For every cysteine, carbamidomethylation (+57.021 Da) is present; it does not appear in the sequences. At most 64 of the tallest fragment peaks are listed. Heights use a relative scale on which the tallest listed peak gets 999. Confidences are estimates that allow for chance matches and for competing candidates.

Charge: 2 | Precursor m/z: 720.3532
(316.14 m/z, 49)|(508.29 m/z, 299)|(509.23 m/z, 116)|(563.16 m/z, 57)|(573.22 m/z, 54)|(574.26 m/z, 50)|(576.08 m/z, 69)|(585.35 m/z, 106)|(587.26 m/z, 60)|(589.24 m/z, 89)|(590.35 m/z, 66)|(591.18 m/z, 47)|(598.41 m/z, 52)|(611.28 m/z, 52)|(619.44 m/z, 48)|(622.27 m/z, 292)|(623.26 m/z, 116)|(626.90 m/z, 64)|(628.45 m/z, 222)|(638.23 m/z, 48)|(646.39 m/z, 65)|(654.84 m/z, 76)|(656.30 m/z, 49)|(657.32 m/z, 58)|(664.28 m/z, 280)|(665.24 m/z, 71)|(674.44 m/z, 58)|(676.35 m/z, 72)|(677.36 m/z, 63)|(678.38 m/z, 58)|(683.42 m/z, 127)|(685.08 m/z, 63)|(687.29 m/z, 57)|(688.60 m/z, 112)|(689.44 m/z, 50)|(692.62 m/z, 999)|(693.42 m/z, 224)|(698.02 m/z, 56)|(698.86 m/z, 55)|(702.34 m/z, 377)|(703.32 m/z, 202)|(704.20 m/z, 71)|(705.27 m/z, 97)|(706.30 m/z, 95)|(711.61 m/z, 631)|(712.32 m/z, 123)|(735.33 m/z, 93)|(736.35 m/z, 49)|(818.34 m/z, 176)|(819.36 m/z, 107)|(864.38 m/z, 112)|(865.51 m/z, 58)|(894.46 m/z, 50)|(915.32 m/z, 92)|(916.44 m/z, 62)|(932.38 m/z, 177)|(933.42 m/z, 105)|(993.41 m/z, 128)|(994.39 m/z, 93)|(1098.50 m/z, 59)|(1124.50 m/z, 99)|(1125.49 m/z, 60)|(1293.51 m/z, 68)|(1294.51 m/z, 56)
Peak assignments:
y4	508.29
y5	622.27
y6	735.33
y7	864.38
y8	993.41
y9	1124.50
y10^2+	628.45
b3	316.14
b5	576.08
b6	705.27
b7	818.34
b8	932.38
b11	1293.51
b6-H2O	687.29
b8-NH3	915.32
precursor-H2O^2+	711.61
precursor-NH3^2+	712.32
y4 13C	509.23
y5 13C	623.26
y6 13C	736.35
b7 13C	819.36
y7 13C	865.51
b8-NH3 13C	916.44
b8 13C	933.42
y8 13C	994.39
y9 13C	1125.49
b11 13C	1294.51
Interpretation: ALMMEELNPYTK
Conf.: 0.90
Modifications: none
Elemental formula: C63H102N14O20S2
Intensity explained: 46%
Cleavages seen: 8 of 11
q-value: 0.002

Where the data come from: Sample conditions: run type: standard; material: synthetic tryptic peptide pool. Instrument: Orbitrap Fusion ETD, CID. The fragment scans are low resolution (about ±0.5 m/z). Material: synthetic peptides.